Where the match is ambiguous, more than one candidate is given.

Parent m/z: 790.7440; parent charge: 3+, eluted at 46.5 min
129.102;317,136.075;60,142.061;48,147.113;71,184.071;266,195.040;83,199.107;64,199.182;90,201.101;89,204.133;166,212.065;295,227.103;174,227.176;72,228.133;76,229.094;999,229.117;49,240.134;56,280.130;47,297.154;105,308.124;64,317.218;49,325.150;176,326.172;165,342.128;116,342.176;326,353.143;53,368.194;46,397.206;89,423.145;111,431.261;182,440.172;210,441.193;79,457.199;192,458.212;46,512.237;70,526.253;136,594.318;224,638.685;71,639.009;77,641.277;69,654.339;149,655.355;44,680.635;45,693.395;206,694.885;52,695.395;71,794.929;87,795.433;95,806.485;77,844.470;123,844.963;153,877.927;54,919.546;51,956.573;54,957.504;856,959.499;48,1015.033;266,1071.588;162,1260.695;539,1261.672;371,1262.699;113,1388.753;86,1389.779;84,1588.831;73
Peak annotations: 129.102 is y1-H2O, 136.075 is imm. Y, 147.113 is y1, 199.107 is internal PE-CO, 199.182 is internal LI-CO, 201.101 is a2, 204.133 is y2, 212.065 is b2-NH3, 227.103 is internal PE, 227.176 is internal LI, 228.133 is internal NL, 229.094 is b2, 229.117 is internal LD, 317.218 is y3, 325.150 is b3-NH3, 326.172 is internal LDP, 342.128 is internal DPE, 342.176 is b3, 397.206 is internal PEVA, 431.261 is y5, 440.172 is b4-NH3, 457.199 is b4, 526.253 is internal PEVAE, 594.318 is y6, 693.395 is y7, 694.885 is y13++, 794.929 is y15++, 795.433 is y15++ iso1, 806.485 is y8, 844.470 is y16++, 919.546 is y9, 957.504 is y18++, 1015.033 is y19++, 1071.588 is y20++, 1260.695 is y12, 1388.753 is y13, 1588.831 is y15
Proposed sequence: NNLDPEVAEKPEDLIVYGGIGK
Assignment confidence: near certain
Modifications: none | Error: -0.5 ppm | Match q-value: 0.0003 | Protein match: Urocanate hydratase (hutU, P25503) | Measured neutral mass: 2369.210 Da | Order taken from the database: P5-E6, A8-E9, P11-D13

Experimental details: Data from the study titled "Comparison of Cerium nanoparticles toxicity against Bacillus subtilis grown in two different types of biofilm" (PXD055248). The sample material stems from Bacillus subtilis. Sample conditions: strain: NCIB3610. Proteolytic enzyme: trypsin. Instrument of acquisition: Q Exactive.